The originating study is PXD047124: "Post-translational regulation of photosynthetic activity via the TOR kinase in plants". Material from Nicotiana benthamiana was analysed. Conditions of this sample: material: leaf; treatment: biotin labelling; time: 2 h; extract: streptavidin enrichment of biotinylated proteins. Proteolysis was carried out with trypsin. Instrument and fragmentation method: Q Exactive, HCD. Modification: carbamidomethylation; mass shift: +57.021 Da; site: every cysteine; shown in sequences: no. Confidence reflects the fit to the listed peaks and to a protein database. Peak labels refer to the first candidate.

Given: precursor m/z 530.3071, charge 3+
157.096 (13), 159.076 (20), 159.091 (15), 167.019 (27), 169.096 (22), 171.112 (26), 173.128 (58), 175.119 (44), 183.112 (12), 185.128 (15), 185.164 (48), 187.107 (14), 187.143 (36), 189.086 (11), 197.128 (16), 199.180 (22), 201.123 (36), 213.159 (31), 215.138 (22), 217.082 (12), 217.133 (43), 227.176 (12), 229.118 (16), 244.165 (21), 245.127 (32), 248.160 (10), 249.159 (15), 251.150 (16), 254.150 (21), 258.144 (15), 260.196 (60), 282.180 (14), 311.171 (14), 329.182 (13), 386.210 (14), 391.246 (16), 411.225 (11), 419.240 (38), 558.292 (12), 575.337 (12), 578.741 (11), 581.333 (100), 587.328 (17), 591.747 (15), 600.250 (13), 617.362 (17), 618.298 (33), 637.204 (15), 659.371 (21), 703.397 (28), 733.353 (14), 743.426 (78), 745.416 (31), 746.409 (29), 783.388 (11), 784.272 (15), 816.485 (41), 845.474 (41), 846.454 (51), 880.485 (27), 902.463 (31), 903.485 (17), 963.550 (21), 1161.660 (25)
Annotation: 159.08 [b2], 244.17 [a3], 254.15 [b3-H2O], 258.14 [internal SIG], 260.20 [y2], 282.18 [internal PAL], 311.17 [b4-H2O], 329.18 [b4], 419.24 [internal PALH], 575.34 [y5], 581.33 [y11^2], 587.33 [internal PALHPA], 659.37 [y13^2], 743.43 [y7], 880.49 [y8], 1161.66 [y11]
Candidate: ASIGVPALHPATVDLK
Confidence in the match: 99%
Mods: none
Chemical formula: C72H121N19O21
Theoretical neutral mass: 1587.8984 Da
Bonds covered: 8 of 15
Precursor neutral mass: 1587.899 Da